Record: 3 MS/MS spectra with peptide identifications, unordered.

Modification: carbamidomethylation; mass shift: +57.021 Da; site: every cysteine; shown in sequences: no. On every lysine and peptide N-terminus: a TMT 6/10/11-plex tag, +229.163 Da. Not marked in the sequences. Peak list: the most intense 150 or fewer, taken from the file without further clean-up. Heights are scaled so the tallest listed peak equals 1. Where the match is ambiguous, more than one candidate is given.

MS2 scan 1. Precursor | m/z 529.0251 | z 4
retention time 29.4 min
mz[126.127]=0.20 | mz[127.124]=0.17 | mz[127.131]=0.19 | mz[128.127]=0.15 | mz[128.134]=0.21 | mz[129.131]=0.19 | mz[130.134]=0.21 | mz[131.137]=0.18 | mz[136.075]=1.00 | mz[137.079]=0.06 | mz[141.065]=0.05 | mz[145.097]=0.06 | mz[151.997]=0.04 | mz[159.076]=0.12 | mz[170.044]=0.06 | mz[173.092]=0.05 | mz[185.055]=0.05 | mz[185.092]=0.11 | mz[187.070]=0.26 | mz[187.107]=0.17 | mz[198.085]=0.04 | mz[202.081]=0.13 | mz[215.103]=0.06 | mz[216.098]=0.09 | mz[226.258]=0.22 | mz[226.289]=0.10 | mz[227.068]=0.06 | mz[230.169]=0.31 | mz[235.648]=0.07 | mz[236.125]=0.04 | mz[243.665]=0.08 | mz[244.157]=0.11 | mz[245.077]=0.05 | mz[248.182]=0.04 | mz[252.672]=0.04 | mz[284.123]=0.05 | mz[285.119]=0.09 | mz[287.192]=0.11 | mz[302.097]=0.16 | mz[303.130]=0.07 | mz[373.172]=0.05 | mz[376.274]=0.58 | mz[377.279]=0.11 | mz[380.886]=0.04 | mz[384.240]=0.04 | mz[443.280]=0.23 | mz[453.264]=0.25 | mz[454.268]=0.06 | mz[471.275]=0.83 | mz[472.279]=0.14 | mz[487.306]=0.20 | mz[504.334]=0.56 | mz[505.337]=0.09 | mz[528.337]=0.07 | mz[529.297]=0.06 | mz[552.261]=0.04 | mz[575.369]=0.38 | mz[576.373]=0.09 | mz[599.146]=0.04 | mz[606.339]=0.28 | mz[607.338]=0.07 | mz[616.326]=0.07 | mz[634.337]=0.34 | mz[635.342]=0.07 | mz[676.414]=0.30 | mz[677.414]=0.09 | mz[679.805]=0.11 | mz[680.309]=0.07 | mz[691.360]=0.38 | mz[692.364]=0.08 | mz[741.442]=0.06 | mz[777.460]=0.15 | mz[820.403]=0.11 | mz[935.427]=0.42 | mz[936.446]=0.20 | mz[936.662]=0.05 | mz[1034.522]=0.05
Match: GPSYGEDVSNTTTAQK [99%]
Modifications: only the fixed ones
Neutral mass: 2112.071 Da
Labelled peaks: 126.127 -> reporter ion, 127.124 -> reporter ion, 127.131 -> reporter ion, 128.127 -> reporter ion, 128.134 -> reporter ion, 129.131 -> reporter ion, 130.134 -> reporter ion, 131.137 -> reporter ion, 136.075 -> imm. Y, 137.079 -> imm. Y 13C, 145.097 -> internal TA-CO, 159.076 -> internal GE-CO, 173.092 -> internal TA, 185.092 -> internal PS, 187.070 -> internal GE, 187.107 -> internal VS, 198.085 -> internal NT-H2O, 202.081 -> internal SN, 215.103 -> internal DV, 216.098 -> internal NT, 230.169 -> whole tag, 244.157 -> y2-NH3++, 245.077 -> internal ED, 252.672 -> y2++, 285.119 -> internal SNT-H2O, 287.192 -> b1, 302.097 -> internal GED, 303.130 -> internal SNT, 376.274 -> y1, 377.279 -> y1 13C, 384.240 -> b2, 443.280 -> a3, 453.264 -> b3-H2O, 454.268 -> b3-H2O 13C, 471.275 -> b3, 472.279 -> b3 13C, 487.306 -> y2-NH3, 504.334 -> y2, 505.337 -> y2 13C, 575.369 -> y3, 576.373 -> y3 13C, 606.339 -> a4, 607.338 -> a4 13C, 616.326 -> b4-H2O, 634.337 -> b4, 635.342 -> b4 13C, 676.414 -> y4, 677.414 -> y4 13C, 691.360 -> b5, 692.364 -> b5 13C, 777.460 -> y5, 820.403 -> b6, 935.427 -> b7

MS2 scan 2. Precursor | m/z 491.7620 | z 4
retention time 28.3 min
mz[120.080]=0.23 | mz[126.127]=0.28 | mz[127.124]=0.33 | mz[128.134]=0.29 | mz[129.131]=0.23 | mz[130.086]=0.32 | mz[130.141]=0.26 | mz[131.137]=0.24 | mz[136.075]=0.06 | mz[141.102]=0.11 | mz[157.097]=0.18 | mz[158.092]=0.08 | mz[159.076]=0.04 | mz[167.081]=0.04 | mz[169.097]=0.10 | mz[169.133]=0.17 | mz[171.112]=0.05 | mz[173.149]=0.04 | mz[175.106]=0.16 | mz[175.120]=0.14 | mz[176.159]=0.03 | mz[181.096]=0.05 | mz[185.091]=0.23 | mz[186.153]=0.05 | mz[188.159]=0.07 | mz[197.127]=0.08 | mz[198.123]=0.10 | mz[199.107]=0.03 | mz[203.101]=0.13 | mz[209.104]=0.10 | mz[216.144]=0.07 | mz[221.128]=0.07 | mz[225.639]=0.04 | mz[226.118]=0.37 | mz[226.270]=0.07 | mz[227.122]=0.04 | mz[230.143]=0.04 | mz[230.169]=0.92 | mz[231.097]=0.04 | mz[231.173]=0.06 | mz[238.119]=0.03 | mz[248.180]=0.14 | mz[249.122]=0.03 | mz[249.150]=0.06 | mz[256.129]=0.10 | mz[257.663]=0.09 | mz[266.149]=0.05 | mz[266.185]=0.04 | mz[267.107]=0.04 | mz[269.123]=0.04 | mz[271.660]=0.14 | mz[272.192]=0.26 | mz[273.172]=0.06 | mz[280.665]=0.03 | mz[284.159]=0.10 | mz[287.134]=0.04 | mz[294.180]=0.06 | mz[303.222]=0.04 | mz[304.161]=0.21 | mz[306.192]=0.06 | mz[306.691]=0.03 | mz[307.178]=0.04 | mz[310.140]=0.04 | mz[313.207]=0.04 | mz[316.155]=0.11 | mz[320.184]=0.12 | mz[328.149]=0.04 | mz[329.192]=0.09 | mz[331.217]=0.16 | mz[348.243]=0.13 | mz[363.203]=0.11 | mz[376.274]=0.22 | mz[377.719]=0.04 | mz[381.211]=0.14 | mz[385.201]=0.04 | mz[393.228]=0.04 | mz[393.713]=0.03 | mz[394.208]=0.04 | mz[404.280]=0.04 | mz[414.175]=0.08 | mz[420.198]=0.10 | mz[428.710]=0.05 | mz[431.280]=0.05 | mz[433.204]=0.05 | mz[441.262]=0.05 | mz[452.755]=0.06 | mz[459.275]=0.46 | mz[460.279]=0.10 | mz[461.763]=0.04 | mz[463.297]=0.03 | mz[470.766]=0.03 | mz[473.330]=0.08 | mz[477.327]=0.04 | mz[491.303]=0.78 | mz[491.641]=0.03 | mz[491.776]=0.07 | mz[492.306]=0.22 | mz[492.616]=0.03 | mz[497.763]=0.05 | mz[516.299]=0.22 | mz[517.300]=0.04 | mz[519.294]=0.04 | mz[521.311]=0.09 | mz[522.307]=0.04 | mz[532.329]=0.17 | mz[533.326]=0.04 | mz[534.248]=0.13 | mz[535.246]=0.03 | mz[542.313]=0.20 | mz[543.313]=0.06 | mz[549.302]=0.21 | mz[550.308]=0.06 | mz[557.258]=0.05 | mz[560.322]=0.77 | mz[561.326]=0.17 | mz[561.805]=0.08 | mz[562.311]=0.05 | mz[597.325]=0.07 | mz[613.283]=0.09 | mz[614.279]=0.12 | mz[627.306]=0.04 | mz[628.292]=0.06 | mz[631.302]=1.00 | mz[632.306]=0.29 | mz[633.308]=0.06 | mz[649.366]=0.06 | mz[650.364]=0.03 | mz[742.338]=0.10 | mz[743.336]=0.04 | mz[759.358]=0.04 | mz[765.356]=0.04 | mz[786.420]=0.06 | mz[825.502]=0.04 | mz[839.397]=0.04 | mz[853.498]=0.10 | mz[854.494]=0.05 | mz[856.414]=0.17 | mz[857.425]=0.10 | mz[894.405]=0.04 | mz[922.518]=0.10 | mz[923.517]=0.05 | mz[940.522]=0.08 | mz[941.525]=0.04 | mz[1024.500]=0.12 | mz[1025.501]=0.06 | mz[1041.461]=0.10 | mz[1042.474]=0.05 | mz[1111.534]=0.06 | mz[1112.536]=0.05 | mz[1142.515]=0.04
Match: TQTPPVSPAPQPTEER [99%]
Modifications: only the fixed ones
Neutral mass: 1963.019 Da
Labelled peaks: 126.127 -> reporter ion, 127.124 -> reporter ion, 128.134 -> reporter ion, 129.131 -> reporter ion, 130.141 -> reporter ion, 131.137 -> reporter ion, 158.092 -> y1-NH3, 175.120 -> y1, 230.169 -> whole tag, 231.173 -> whole tag 13C, 238.119 -> internal SPA-H2O, 256.129 -> internal SPA, 266.149 -> internal PAP, 284.159 -> internal PVS, 287.134 -> y2-NH3, 294.180 -> internal PPV, 303.222 -> a1, 304.161 -> y2, 310.140 -> internal PTE-H2O, 316.155 -> y5++, 328.149 -> internal PTE, 331.217 -> b1, 381.211 -> internal PPVS, 394.208 -> internal PAPQ, 420.198 -> y7-NH3++, 428.710 -> y7++, 431.280 -> a2, 433.204 -> y3, 441.262 -> b2-H2O, 459.275 -> b2, 460.279 -> b2 13C, 532.329 -> a3, 534.248 -> y4, 535.246 -> y4 13C, 542.313 -> b3-H2O, 543.313 -> b3-H2O 13C, 549.302 -> internal PPVSPA, 550.308 -> internal PPVSPA 13C, 560.322 -> b3, 561.326 -> b3 13C, 614.279 -> y5-NH3, 631.302 -> y5, 632.306 -> y5 13C, 633.308 -> y5 13C2, 742.338 -> y6-NH3, 743.336 -> y6-NH3 13C, 759.358 -> y6, 825.502 -> a6, 853.498 -> b6, 854.494 -> b6 13C, 856.414 -> y7, 922.518 -> b7-H2O, 923.517 -> b7-H2O 13C, 940.522 -> b7, 941.525 -> b7 13C, 1024.500 -> y9, 1025.501 -> y9 13C, 1111.534 -> y10, 1112.536 -> y10 13C

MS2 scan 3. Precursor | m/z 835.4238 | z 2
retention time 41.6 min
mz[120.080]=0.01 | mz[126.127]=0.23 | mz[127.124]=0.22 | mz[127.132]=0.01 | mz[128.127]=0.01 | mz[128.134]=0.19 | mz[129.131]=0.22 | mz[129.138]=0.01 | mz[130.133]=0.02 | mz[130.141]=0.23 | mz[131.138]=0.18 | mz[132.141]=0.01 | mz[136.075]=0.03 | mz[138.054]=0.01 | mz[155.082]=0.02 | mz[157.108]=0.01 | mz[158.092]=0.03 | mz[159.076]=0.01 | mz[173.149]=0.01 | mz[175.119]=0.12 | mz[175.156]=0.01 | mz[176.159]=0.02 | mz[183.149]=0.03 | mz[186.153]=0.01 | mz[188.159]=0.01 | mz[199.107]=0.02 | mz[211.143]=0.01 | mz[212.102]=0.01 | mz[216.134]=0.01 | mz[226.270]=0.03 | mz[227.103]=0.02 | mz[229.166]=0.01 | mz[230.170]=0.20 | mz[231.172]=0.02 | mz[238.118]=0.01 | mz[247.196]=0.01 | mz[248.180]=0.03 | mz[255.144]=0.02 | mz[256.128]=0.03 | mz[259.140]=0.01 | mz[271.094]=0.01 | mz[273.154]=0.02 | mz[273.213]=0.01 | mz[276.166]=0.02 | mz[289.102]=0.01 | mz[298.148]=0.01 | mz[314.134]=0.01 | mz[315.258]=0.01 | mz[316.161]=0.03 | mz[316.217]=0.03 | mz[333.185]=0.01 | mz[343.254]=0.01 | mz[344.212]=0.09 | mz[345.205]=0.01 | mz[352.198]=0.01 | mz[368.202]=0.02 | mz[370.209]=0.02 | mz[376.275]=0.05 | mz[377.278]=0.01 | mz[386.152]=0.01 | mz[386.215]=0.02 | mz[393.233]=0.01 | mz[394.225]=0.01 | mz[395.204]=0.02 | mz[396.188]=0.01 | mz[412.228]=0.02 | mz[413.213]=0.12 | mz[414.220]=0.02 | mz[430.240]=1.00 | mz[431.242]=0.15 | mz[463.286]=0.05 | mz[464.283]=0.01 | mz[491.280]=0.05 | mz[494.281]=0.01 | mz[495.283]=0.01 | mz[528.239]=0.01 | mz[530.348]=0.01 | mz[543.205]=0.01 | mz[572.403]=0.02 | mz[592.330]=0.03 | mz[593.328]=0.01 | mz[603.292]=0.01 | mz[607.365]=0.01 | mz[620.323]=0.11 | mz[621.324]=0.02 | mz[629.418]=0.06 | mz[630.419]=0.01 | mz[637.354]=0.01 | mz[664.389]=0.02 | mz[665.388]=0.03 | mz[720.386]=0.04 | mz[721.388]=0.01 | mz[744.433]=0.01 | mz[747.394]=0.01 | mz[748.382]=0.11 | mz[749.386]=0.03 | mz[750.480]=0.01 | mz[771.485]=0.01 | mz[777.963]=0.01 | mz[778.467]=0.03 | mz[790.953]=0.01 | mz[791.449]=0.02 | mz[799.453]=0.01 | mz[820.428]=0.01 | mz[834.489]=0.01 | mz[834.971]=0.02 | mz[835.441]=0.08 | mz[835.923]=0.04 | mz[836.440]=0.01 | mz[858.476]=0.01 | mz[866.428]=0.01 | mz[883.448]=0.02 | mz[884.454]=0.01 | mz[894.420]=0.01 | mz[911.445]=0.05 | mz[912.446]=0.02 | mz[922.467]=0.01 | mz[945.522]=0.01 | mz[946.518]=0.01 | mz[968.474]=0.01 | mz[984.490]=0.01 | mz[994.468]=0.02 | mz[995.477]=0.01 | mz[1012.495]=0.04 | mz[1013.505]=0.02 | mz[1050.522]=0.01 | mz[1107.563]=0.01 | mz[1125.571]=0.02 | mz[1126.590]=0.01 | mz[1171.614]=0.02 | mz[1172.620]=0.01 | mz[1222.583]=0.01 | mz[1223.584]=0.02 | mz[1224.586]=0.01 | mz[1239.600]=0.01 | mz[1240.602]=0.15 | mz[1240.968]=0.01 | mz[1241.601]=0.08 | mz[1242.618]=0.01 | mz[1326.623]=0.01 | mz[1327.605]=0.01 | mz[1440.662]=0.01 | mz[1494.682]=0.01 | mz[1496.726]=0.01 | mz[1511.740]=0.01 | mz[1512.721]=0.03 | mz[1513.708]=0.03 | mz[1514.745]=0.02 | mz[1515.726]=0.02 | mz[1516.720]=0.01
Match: NFEQYTLDPGTR [99%]
Modifications: only the fixed ones
Neutral mass: 1668.833 Da
Labelled peaks: 120.080 -> imm. F, 126.127 -> reporter ion, 127.124 -> reporter ion, 127.132 -> reporter ion, 128.127 -> reporter ion, 128.134 -> reporter ion, 129.131 -> reporter ion, 129.138 -> reporter ion, 130.133 -> reporter ion, 130.141 -> reporter ion, 131.138 -> reporter ion, 132.141 -> reporter ion 13C, 136.075 -> imm. Y, 155.082 -> internal PG, 157.108 -> y1-H2O, 158.092 -> y1-NH3, 159.076 -> internal GT, 175.119 -> y1, 230.170 -> whole tag, 231.172 -> whole tag 13C, 238.118 -> internal PGT-H2O, 256.128 -> internal PGT, 259.140 -> y2-NH3, 276.166 -> y2, 316.161 -> y3-NH3, 316.217 -> a1, 333.185 -> y3, 344.212 -> b1, 412.228 -> y4-H2O, 413.213 -> y4-NH3, 414.220 -> y4-NH3 13C, 430.240 -> y4, 431.242 -> y4 13C, 463.286 -> a2, 491.280 -> b2, 528.239 -> y5-NH3, 592.330 -> a3, 593.328 -> a3 13C, 603.292 -> b3-NH3, 620.323 -> b3, 621.324 -> b3 13C, 720.386 -> a4, 721.388 -> a4 13C, 748.382 -> b4, 749.386 -> b4 13C, 883.448 -> a5, 884.454 -> a5 13C, 894.420 -> b5-NH3, 911.445 -> b5, 912.446 -> b5 13C, 922.467 -> y8, 984.490 -> a6, 1012.495 -> b6, 1013.505 -> b6 13C, 1050.522 -> y9, 1107.563 -> b7-H2O, 1125.571 -> b7, 1222.583 -> b8-H2O, 1223.584 -> b8-NH3, 1224.586 -> b8-NH3 13C, 1240.602 -> b8, 1241.601 -> b8 13C, 1326.623 -> y11

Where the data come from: Species sampled: Homo sapiens. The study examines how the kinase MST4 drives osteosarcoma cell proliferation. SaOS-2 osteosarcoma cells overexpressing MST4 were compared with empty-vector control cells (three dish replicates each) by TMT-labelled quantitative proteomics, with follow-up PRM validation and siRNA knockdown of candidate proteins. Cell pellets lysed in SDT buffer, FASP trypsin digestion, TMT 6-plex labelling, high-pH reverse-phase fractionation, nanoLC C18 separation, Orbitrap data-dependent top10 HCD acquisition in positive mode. Sample details: strain: SaOS-2; material: osteosarcoma cells; tmt mix: MST4 overexpression and empty vector control, three replicates each. Proteins were cut into peptides with trypsin. Note that the data were acquired on Orbitrap Fusion with HCD fragmentation.